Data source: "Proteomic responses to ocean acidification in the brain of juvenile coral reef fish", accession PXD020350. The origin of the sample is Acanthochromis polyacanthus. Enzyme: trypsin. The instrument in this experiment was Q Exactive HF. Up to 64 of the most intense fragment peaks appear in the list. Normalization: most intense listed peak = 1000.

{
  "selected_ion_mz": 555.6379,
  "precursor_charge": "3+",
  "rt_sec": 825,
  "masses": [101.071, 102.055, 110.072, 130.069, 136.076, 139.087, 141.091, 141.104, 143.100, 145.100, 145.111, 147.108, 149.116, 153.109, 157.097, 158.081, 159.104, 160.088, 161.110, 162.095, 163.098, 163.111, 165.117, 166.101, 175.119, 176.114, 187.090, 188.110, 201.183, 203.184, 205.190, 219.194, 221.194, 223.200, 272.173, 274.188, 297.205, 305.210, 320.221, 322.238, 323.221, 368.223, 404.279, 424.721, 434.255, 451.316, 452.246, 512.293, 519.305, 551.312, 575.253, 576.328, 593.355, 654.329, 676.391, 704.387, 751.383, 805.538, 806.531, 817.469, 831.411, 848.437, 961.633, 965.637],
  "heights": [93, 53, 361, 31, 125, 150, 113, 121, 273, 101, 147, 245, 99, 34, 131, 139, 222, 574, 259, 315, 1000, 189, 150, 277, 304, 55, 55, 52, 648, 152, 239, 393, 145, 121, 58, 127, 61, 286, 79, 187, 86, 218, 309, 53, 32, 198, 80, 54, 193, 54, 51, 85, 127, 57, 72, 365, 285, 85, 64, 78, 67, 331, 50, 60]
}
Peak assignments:
y1 175.12
y2 274.19
y5 654.33
y6 751.38
y7 848.44
y7 2+ 424.72
b1 404.28
b2 519.31
b3 576.33
b4 704.39
b5 817.47
y7-NH3 831.41
a4 676.39
int PPNHE 575.25
imm. Q 101.07
imm. E 102.06
imm. H 110.07
whole tag 305.21
Sequence: [iTRAQ8plex]-VDGQLPPNHEVR
Confidence: 99%
Chemical formula: C65[13C]7H117N22[15N]O22; Calculated monoisotopic mass: 1663.8949 Da; Backbone bonds with an ion: 9 of 11; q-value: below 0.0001; Species: Acanthochromis polyacanthus; Precursor neutral mass: 1663.892 Da; Residues whose order the peaks leave open: N8-E10